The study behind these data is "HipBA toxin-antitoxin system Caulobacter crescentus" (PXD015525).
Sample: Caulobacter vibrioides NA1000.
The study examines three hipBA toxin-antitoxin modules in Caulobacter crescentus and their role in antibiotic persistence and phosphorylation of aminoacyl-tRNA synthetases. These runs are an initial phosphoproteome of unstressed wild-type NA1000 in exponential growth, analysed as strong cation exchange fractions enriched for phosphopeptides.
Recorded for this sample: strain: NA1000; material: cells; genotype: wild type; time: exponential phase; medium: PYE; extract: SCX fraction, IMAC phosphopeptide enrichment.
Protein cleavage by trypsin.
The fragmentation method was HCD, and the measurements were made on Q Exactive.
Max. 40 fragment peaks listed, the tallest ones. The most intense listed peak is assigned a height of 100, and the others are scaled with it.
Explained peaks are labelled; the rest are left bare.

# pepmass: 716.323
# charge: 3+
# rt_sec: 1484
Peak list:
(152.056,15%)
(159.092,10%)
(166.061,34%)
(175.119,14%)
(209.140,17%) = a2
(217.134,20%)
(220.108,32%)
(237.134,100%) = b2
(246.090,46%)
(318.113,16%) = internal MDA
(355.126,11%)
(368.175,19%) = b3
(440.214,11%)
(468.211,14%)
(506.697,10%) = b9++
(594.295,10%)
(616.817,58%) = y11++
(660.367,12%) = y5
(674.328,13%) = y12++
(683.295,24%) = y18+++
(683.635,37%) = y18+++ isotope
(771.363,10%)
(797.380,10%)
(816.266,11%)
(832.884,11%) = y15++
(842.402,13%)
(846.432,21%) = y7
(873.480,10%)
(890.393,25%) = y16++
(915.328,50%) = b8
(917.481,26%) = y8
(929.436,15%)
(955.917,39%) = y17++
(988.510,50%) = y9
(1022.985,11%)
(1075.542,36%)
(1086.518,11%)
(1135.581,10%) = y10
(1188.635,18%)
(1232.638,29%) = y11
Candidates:
* VHMDAMDDPFAAADRELDK [near certain, 99%]
Modified residues: none
Calculated mass: 2145.9459 Da
Backbone bonds with an ion: 11 of 18
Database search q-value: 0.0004
Protein match: Metallophosphatase domain protein (CCNA_03353, A0A0H3CEN8)
Location: 126-144
Organism: Caulobacter vibrioides